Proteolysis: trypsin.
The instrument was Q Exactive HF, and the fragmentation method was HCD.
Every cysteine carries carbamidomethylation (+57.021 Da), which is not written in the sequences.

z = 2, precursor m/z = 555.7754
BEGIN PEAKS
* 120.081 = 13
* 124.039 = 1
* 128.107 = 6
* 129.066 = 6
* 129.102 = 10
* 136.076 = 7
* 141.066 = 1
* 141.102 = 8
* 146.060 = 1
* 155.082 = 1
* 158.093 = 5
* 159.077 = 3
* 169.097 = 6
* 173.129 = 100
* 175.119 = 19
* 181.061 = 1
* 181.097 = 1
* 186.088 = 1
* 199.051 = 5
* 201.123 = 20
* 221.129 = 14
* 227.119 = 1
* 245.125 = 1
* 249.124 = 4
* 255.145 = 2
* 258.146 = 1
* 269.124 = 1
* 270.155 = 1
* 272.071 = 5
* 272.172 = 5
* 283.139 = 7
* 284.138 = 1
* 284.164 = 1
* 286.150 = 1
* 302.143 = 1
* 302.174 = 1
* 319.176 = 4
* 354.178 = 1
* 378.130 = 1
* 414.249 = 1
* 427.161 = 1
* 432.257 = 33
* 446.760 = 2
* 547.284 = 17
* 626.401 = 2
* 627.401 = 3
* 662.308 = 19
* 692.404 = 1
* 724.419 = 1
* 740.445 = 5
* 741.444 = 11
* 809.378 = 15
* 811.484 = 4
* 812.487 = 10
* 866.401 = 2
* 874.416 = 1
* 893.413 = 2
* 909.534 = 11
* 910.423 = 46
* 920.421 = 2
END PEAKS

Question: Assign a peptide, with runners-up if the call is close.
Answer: TVTFDDLGSR - 0.99

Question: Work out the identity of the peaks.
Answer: 175.119 (y1+), 319.176 (y3+), 432.257 (y4+), 547.284 (y5+), 662.308 (y6+), 809.378 (y7+), 910.423 (y8+), 201.123 (b2+), 302.174 (b3+), 158.093 (y1-NH3+), 245.125 (y2-NH3+), 302.143 (y3-NH3+), 414.249 (y4-H2O+), 284.164 (b3-H2O+), 173.129 (a2+), 221.129 (int TF-CO), 249.124 (int TF), 258.146 (int LGS), 378.130 (int FDD), 120.081 (imm(F))